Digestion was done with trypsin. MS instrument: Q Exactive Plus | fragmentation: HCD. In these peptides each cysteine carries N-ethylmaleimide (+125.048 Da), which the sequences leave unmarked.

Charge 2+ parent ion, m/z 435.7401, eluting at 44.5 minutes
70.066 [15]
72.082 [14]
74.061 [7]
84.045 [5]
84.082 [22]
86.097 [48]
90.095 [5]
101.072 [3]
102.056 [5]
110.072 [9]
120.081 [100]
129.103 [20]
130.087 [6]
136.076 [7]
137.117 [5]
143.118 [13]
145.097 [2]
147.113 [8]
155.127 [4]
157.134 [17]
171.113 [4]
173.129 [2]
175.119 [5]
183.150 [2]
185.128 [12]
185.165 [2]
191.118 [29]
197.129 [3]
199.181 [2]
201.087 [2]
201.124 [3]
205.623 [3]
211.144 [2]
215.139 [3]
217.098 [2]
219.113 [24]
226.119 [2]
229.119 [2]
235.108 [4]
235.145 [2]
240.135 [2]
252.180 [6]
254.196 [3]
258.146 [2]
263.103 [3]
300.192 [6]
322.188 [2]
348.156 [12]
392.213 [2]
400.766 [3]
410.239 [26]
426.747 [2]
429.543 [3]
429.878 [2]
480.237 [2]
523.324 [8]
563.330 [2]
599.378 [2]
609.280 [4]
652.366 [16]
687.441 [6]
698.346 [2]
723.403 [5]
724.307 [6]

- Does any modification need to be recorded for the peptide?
  Yes, this peptide carries a heavy SILAC label on R7.

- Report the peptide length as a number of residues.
  Length: 7 residues.

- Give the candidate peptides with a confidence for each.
  FAEIPQR(+10) (confidence 98%)

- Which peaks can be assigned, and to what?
  y1 = 185.128, y3 = 410.239, y4 = 523.324, y5 = 652.366, y6 = 723.403, b2 = 219.113, b3 = 348.156, a2 = 191.118, internal-IP-CO = 183.150, internal-AE = 201.087, internal-IP = 211.144, internal-PQ = 226.119, P immonium = 70.066, E-H2O immonium = 84.045, L/I immonium = 86.097, Q immonium = 101.072, E immonium = 102.056, F immonium = 120.081